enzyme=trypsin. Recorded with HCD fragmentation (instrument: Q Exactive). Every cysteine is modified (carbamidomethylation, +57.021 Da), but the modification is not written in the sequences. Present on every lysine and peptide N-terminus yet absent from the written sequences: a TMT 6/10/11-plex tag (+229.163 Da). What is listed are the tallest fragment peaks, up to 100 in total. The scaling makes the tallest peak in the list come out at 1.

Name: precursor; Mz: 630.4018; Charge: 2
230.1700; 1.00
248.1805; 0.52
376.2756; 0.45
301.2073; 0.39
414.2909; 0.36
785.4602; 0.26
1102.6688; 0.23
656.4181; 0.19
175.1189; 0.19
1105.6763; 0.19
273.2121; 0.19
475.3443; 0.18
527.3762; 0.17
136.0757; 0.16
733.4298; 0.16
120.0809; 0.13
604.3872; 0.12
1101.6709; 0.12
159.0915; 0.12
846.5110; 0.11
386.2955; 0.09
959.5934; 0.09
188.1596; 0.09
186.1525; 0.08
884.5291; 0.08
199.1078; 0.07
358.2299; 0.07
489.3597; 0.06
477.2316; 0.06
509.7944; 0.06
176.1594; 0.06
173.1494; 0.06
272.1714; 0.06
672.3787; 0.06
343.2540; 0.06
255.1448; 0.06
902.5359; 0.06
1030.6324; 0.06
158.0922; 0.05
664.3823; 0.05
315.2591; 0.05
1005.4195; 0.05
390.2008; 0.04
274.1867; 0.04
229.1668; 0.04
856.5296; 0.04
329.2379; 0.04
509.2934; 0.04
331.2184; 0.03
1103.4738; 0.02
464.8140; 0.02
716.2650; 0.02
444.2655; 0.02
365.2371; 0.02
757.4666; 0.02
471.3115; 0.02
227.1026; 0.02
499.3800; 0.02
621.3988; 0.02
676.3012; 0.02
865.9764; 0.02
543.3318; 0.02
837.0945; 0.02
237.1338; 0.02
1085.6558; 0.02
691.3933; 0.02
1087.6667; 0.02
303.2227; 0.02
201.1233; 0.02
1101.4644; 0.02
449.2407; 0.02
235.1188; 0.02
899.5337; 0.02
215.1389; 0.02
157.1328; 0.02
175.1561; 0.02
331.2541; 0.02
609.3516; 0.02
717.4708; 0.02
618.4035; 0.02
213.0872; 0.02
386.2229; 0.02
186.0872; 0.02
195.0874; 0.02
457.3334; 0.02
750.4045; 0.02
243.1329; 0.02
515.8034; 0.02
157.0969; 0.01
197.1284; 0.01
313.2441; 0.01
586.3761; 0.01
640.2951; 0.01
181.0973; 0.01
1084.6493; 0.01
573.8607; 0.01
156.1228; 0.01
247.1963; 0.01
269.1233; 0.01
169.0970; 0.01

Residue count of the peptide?
A total of 7 residues.

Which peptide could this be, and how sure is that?
ALLEEVK
Match confidence: 99%

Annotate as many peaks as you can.
230.1700	tag ion
273.2121	a1
301.2073	b1
376.2756	y1
386.2955	a2
414.2909	b2
457.3334	y2-H2O
475.3443	y2
499.3800	a3
527.3762	b3
586.3761	y3-H2O
604.3872	y3
621.3988	precursor-H2O^2
656.4181	b4
733.4298	y4
757.4666	a5
785.4602	b5
846.5110	y5
856.5296	a6
884.5291	b6
959.5934	y6

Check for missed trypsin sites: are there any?
None were missed.

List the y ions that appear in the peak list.
y1, y2, y3, y4, y5 and y6.

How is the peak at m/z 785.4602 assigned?
m/z 785.4602: b5, the first 5 residues (ALLEE), charge 1+.